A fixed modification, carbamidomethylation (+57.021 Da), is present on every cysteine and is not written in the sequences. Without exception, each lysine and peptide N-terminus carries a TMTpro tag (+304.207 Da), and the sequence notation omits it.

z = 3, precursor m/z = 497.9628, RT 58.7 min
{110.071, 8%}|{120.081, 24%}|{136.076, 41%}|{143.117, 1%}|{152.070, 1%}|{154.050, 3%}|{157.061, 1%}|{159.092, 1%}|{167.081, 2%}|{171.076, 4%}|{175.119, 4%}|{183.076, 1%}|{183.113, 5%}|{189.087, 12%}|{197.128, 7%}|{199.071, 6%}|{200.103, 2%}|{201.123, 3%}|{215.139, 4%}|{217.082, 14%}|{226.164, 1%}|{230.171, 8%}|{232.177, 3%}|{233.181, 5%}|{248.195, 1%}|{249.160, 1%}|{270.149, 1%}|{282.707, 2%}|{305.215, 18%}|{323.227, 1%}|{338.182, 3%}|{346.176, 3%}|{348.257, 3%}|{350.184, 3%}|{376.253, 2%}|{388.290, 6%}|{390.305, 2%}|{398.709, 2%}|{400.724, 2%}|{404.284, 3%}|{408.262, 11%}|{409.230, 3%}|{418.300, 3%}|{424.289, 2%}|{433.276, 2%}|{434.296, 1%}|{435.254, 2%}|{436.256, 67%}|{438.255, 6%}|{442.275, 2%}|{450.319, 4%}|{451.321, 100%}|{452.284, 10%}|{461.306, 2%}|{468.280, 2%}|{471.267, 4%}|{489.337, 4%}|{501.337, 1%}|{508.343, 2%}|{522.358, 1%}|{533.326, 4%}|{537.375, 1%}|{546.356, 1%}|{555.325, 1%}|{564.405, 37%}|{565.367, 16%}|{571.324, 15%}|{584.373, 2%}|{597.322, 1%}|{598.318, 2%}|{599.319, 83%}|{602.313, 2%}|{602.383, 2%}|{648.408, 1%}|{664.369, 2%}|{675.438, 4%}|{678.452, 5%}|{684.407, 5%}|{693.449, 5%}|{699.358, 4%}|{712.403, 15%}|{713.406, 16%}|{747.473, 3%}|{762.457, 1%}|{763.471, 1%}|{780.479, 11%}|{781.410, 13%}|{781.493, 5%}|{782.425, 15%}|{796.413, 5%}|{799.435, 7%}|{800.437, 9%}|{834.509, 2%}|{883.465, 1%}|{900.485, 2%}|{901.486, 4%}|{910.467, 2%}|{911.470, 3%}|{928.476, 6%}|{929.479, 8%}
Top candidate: MYISELK, probability 98%
Modified residues: only the fixed ones; Theoretical neutral mass: 1490.8664 Da; Error: +0.1 ppm; Intensity explained: 62%; Backbone bonds with an ion: 6 of 6; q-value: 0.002; Protein: Microtubule-actin cross-linking factor 1, isoforms 1/2/3/4/5 (MACF1, Q9UPN3); Measured neutral mass: 1490.867 Da
Peak identities: 136.08 -> imm(Y), 183.11 -> int. IS-18, 189.09 -> int. SE-28, 199.07 -> int. SE-18, 201.12 -> int. IS, 217.08 -> int. SE, 226.16 -> y(1)^2+, 282.71 -> y(2)^2+, 305.22 -> whole tag, 408.26 -> a(1), 434.30 -> y(1)-17, 436.26 -> b(1), 451.32 -> y(1), 564.41 -> y(2), 571.32 -> a(2), 599.32 -> b(2), 675.44 -> y(3)-18, 684.41 -> a(3), 693.45 -> y(3), 712.40 -> b(3), 780.48 -> y(4), 799.44 -> b(4), 900.49 -> a(5), 910.47 -> b(5)-18, 928.48 -> b(5)

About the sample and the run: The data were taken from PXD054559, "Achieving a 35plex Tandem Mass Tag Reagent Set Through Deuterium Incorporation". Sample species: Homo sapiens. Sample conditions: material: cells. The proteins underwent trypsin digestion. Fragmentation type: HCD.